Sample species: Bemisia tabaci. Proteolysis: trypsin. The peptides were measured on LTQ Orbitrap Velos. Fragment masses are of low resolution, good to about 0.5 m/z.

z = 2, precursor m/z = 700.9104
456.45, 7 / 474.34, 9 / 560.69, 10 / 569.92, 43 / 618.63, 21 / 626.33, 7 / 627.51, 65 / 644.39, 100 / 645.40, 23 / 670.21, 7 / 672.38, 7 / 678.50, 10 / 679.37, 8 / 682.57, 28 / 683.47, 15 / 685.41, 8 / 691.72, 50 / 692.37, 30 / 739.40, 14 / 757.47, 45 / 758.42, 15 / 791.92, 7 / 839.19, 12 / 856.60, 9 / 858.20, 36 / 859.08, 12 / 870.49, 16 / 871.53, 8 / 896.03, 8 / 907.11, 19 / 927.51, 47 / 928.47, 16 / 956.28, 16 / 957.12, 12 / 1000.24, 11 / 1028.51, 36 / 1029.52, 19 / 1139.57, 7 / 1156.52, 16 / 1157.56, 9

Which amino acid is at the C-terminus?
K, that is, lysine.

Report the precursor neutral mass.
The neutral mass is 1399.806 Da, from (m/z − 1.00728) × 2.

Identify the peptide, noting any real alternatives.
FPQTGLIPLTSVK
Confidence: 99%

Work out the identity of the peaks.
- y(6), 644.39
- y(12)++, 627.51
- precursor-H2O++, 691.72
- y(9), 927.51
- y(7), 757.47
- y(10), 1028.51
- y(6) isotope, 645.40
- y(10) isotope, 1029.52
- y(8), 870.49
- y(9) isotope, 928.47
- y(11), 1156.52
- y(7) isotope, 758.42
- b(7)-H2O or y(7)-H2O, 739.40
- b(4), 474.34
- y(11) isotope, 1157.56
- y(8) isotope, 871.53
- y(11)-NH3, 1139.57

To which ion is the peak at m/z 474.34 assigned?
What appears at m/z 474.34 is b(4), namely the first 4 residues (FPQT), charge 1+.

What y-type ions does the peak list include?
y6, y7, y8, y9, y10, y11 and y12.

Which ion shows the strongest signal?
The peak at m/z 644.39 belongs to y(6), i.e. the last 6 residues (PLTSVK), charge 1+.